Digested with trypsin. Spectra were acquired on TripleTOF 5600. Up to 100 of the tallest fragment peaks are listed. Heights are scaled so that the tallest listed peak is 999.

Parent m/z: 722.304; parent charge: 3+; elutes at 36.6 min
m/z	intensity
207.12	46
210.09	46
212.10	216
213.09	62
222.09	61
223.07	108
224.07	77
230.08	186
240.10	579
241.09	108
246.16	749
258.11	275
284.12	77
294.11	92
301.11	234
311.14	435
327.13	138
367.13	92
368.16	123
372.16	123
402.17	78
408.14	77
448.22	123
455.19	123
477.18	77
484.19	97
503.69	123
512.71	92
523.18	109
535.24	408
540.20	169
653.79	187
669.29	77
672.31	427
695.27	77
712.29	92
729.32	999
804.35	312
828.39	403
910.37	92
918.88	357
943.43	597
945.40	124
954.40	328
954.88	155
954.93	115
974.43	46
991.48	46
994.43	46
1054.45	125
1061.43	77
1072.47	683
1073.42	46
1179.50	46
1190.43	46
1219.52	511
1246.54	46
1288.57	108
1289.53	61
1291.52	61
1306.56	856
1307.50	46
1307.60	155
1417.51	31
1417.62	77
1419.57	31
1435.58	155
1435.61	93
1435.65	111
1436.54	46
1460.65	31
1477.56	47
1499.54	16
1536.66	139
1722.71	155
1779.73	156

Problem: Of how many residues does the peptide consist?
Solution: 21 residues.

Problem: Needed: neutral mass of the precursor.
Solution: Taking the proton mass 1.00728 off the m/z and then multiplying by 3 gives 2163.890 Da.

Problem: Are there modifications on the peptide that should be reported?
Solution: Modifications to report: none.

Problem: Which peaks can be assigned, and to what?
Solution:
246.16: y2 +AR
448.22: y4 +SD
535.24: y5 +S
672.31: y6 +H
729.32: y7 +G
828.39: y8 +V
943.43: y9 +D
1072.47: y10 +E
1219.52: y11 +F
1306.56: y12 +S
653.79: y12++
1435.61: y13 +E
1536.66: y14 +T
804.35: y15++ +A
1722.71: y16 +D
1779.73: y17 +G
918.88: y18++ +G
954.40: y19++ +A
258.11: b2 +EQ
1054.45: y10-H2O
1288.57: y12-H2O
1289.53: y12-NH3
1417.62: y13-H2O
910.37: y18-NH3++
945.40: y19-H2O++
240.10: b2-H2O
311.14: b3-H2O
368.16: b4-H2O
540.20: b6-H2O
712.29: b8-H2O
1419.57: b14-NH3
230.08: int(GGD)
301.11: int(AGGD)

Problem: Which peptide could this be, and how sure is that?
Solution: {"EQAGGDATESFEDVGHSSDAR": "high, 99%"}

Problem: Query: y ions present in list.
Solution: y2, y4, y5, y6, y7, y8, y9, y10, y11, y12, y13, y14, y15, y16, y17, y18 and y19.

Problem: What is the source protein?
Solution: Cytochrome b5 (A0A8C7S779), residues 55 to 75; the same sequence is also encoded elsewhere (other genes: 2).

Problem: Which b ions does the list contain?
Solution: b2.